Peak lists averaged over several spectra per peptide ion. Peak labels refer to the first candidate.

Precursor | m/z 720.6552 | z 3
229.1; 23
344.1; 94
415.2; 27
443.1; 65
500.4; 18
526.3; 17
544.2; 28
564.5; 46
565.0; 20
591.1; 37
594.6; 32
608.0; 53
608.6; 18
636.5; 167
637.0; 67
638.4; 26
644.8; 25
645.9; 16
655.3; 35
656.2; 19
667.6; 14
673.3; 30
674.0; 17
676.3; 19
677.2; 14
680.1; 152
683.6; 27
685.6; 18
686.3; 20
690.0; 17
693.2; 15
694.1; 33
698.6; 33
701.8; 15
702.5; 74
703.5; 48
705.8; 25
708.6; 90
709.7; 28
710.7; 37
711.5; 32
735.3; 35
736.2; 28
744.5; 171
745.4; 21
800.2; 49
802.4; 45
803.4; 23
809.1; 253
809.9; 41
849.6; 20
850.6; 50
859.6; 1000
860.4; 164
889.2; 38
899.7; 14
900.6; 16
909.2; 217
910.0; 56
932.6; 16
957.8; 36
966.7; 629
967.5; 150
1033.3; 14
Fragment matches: 564.5 [y11^2], 608.0 [y12^2 +S], 636.5 [y13^2 +G], 680.1 [y14^2 +S], 744.5 [y15^2 +E], 809.1 [y16^2 +E], 859.6 [y17^2 +T], 909.2 [y18^2 +V], 966.7 [y19^2 +D], 229.1 [b2 +DL], 344.1 [b3 +D], 443.1 [b4 +V], 544.2 [b5 +T], 673.3 [b6 +E], 802.4 [b7 +E], 889.2 [b8 +S], 655.3 [b6-18], 656.2 [b6-18 iso1], 803.4 [b7 iso1]
Candidates, best first:
1. DLDVTEESGSGAEAMHTGTPR (99%)
Modified residues: none | Formula: C86H138N26O37S | Monoisotopic mass: 2158.9437 Da | Bond coverage: 9 of 20 | Order not fixed by the main ion series: D1-L2, G11-R21

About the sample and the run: The sample was sourced from Rattus norvegicus. Peptides were fragmented with CID. Fragments were measured at unit resolution, so match them within 0.5 m/z.